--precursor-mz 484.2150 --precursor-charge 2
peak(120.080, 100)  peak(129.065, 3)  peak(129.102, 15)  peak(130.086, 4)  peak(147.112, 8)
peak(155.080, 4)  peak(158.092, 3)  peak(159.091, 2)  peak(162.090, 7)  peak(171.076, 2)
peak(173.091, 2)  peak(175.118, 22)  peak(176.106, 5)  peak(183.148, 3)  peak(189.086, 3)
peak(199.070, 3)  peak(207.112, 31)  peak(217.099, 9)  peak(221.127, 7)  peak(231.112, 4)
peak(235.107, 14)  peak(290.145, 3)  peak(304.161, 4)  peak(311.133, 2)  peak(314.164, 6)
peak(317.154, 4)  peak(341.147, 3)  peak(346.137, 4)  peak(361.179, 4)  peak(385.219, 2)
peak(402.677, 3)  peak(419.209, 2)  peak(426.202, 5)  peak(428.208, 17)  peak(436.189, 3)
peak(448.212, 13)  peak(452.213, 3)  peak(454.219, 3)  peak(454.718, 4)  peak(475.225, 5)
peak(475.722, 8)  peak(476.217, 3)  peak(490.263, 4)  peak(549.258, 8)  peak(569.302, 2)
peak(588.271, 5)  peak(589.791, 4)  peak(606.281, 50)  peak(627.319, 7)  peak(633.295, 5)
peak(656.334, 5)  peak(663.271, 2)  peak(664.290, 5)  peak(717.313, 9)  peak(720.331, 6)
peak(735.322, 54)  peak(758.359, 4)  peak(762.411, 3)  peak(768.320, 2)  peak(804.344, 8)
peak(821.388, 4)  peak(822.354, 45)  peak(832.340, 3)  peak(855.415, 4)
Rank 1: M(ox)GVVEC(cam)EK (fairly high, 90%)
Mods: oxidation on M1 and carbamidomethylation on C6 | Molecular formula: C38H66N10O15S2 | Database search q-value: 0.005 | Protein's organism: Caenorhabditis elegans | Order not fixed by the main ion series: M1-V3, V4-E5, C6-E7
Annotation:
147.112  y1
436.189  y3
664.290  y5
129.102  y1-H2O
130.086  y1-NH3
452.213  p-CH4SO++

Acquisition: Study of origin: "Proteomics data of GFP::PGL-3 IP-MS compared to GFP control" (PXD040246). Organism of origin: Caenorhabditis elegans. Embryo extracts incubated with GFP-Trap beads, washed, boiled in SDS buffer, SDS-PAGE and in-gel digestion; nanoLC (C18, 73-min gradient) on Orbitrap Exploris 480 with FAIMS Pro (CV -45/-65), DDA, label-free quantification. Sample conditions: material: embryos; treatment: heat stress (26 °C); extract: GFP-Trap immunoprecipitation. Digestion enzyme: trypsin. Instrument: Orbitrap Exploris 480 (fragmentation by HCD).